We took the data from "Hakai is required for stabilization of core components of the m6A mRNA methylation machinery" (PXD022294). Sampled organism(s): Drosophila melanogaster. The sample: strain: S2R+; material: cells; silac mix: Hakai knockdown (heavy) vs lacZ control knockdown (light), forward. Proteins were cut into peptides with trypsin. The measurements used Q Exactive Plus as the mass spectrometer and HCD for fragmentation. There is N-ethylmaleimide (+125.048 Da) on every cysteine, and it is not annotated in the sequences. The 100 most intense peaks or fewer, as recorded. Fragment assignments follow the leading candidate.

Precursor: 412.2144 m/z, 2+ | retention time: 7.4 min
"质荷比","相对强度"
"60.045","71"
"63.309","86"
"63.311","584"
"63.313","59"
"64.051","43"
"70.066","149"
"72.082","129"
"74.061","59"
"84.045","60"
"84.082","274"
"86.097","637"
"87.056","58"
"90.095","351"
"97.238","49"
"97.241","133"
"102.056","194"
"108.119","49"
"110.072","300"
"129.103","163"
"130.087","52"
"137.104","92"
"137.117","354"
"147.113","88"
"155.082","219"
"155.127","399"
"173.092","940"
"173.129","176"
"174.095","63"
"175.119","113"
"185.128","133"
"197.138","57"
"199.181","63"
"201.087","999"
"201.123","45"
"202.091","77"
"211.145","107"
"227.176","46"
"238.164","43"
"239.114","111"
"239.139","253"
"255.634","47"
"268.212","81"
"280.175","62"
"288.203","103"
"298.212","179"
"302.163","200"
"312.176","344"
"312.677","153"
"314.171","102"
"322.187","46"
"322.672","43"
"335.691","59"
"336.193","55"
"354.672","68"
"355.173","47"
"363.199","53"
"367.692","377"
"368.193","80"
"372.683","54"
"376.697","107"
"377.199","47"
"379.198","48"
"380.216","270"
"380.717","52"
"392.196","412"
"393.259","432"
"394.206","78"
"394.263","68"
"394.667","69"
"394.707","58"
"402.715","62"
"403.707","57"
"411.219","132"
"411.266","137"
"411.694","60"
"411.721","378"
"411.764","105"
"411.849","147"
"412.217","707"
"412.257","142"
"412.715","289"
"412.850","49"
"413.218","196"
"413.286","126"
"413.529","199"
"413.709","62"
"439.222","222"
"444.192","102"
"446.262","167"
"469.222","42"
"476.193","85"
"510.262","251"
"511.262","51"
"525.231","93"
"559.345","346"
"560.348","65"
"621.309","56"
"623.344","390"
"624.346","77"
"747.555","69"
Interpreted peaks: 155.127 y1, 302.163 y2, 439.222 y3, 510.262 y4, 255.634 y4^2+, 623.344 y5, 312.176 y5^2+, 376.697 y6^2+, 201.087 b2, 314.171 b3, 137.117 y1-H2O, 238.164 y2-CH4SO, 446.262 y4-CH4SO, 559.345 y5-CH4SO, 280.175 y5-CH4SO^2+, 367.692 y6-H2O^2+, 173.092 a2, 380.216 prec-CH4SO^2+, 412.217 prec^2+, 322.187 int. LAH, 469.222 int. LAHM(ox), 84.045 immonium E-H2O, 86.097 immonium L/I, 102.056 immonium E, 110.072 immonium H, 174.095 a2 isotope, 202.091 b2 isotope, 312.677 y5^2+ isotope, 368.193 y6-H2O^2+ isotope, 377.199 y6^2+ isotope, 380.717 prec-CH4SO^2+ isotope, 511.262 y4 isotope, 560.348 y5-CH4SO isotope, 624.346 y5 isotope
Peptide call: AELAHM(ox)K(+8)
Confidence: 0.99
Modified residues: oxidation on M6 and a heavy SILAC label on K7; Elemental formula: C28[13C]6H58N8[15N]2O11S; Error: -0.8 ppm; Intensity explained: 50%; Bond coverage: 6 of 6; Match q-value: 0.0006; Observed mass: 822.414 Da; Residues the ladder does not order: none